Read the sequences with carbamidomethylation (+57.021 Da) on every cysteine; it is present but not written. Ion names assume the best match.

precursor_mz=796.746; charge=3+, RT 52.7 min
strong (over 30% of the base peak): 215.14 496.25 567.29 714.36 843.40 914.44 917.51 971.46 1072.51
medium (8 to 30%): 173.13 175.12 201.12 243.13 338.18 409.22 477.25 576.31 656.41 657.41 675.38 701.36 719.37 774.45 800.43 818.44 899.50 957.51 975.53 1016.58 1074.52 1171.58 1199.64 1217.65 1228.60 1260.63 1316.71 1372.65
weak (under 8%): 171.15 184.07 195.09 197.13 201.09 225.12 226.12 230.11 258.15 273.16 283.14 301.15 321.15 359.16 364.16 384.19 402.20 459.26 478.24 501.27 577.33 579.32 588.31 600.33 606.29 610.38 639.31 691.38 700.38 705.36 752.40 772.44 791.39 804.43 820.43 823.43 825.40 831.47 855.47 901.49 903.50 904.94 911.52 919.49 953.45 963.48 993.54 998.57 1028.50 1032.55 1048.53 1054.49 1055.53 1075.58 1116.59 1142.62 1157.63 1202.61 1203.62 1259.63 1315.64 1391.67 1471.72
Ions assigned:
ion	m/z
y9	971.46
y10	1072.51
y6	714.36
y7	843.40
y5	567.29
b8	917.51
a2	215.14
y8	914.44
y4	496.25
b7	818.44
y1	175.12
b9	1016.58
PEHLVV internal	675.38
PEHLV internal	576.31
b12	1217.65
b8-H2O	899.50
b6	719.37
b12-H2O	1199.64
VT internal	201.12
b7-H2O	800.43
y14	1372.65
VT-CO internal	173.13
y3	409.22
y2	338.18
b2	243.13
b6-H2O	701.36
y12	1228.60
y11	1171.58
IPEH internal	477.25
TGA internal	230.11
GVT internal	258.15
b5	606.29
b12-H2O^2	600.33
b9-H2O	998.57
VGSG internal	301.15
y2-NH3	321.15
TGAE internal	359.16
PEH internal	364.16
AE internal	201.09
y10-H2O	1054.49
b11-H2O	1142.62
b8^2	459.26
y15	1471.72
y4-H2O	478.24
y7-H2O	825.40
y9-H2O	953.45
b2-H2O	225.12
b14-H2O^2	700.38
Peptide: EIPEHLVVVGSGVTGAEFASAYR
Assignment confidence: 99%
Alternatives: n/a
Modifications: none
Monoisotopic mass: 2387.2121 Da
Explained intensity: 74%
Bonds covered: 18 of 22
Species: Frankia alni
Stretches of unproven order: E1-I2, P3-H5, G10-S11

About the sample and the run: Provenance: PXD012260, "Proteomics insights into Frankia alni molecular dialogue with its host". organism=Frankia alni ACN14a. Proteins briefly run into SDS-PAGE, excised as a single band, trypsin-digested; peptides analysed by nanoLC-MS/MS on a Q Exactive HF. Digestion: trypsin.